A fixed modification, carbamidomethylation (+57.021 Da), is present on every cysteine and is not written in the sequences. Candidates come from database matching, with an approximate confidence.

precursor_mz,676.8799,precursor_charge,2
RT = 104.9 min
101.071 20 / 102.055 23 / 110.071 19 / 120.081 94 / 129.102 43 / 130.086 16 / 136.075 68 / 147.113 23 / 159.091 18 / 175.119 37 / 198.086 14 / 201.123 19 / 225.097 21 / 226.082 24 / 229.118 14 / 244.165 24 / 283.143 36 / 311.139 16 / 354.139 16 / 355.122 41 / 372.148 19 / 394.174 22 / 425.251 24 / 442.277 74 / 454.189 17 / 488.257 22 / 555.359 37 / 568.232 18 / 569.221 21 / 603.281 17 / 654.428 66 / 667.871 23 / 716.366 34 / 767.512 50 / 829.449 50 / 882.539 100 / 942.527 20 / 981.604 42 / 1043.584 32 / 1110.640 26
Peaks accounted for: 101.071 -> a1 | 102.055 -> imm E | 175.119 -> y1 | 201.123 -> EV-CO internal | 225.097 -> b2-H2O | 226.082 -> b2-NH3 | 229.118 -> EV internal | 354.139 -> b3-H2O | 355.122 -> b3-NH3 | 372.148 -> b3 | 425.251 -> y4-NH3 | 442.277 -> y4 | 454.189 -> b4-NH3 | 555.359 -> y5 | 568.232 -> b5-H2O | 569.221 -> b5-NH3 | 654.428 -> y6 | 667.871 -> prec-H2O^2 | 767.512 -> y7 | 882.539 -> y8 | 981.604 -> y9 | 1110.640 -> y10
Suggested sequence: QNEVDIVLPGLR
Certainty: high
Chemical formula: C59H101N17O19; Monoisotopic mass: 1351.7460 Da; Cleavages seen: 8 of 11; Organism: Mytilus edulis; Precursor neutral mass: 1351.745 Da; Order not shown by the fragments: Q1-N2, P9-L11

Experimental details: Sample from Mytilus edulis. Sample conditions: material: digestive gland mitochondria; extract: phosphoprotein enrichment; treatment: normoxic control. Peptides were produced with trypsin as the protease. Measured on Q Exactive.